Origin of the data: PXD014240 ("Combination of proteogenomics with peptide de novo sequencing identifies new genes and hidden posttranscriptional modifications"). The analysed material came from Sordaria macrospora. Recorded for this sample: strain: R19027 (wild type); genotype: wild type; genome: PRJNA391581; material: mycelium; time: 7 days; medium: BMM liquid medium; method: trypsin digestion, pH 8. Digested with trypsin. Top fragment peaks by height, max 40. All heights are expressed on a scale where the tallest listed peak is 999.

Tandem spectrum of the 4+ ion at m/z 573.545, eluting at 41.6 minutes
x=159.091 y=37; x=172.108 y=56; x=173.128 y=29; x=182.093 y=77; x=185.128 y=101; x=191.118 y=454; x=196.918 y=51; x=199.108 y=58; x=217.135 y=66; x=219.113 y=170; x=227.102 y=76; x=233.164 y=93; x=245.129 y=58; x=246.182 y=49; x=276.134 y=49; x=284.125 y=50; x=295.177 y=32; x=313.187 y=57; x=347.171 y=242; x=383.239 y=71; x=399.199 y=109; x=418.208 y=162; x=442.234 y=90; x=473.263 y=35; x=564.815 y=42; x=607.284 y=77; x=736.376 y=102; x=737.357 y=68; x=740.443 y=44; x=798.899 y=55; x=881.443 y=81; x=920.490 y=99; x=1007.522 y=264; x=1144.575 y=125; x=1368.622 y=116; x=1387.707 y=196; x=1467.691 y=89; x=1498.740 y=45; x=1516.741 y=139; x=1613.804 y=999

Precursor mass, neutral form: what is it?
2290.151 Da, which is the difference m/z − 1.00728 multiplied by 4.

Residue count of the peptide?
The peptide has 21 residues.

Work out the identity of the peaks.
246.182 is y2 | 383.239 is y3 | 736.376 is y6 | 920.490 is y8 | 1007.522 is y9 | 1144.575 is y10 | 1387.707 is y13 | 1516.741 is y14 | 1613.804 is y15 | 219.113 is b2 | 347.171 is b3 | 418.208 is b4 | 1498.740 is y14-H2O | 798.899 is y15-NH3++ | 881.443 is b17-H2O++ | 191.118 is a2 | 185.128 is internal AI | 199.108 is internal PE-CO | 217.135 is internal FP-CO | 227.102 is internal PE | 245.129 is internal FP | 276.134 is internal FQ | 284.125 is internal PEG | 313.187 is internal QAI | 607.284 is internal PEGSVH

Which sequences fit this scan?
{"AFQAIFPEGSVHSLASHEHVK": "very strong, 99%"}

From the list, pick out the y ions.
y2, y3, y6, y8, y9, y10, y13, y14 and y15.

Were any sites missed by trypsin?
None.

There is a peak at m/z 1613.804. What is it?
The peak at m/z 1613.804 is y15: the last 15 residues (PEGSVHSLASHEHVK), charge 1+.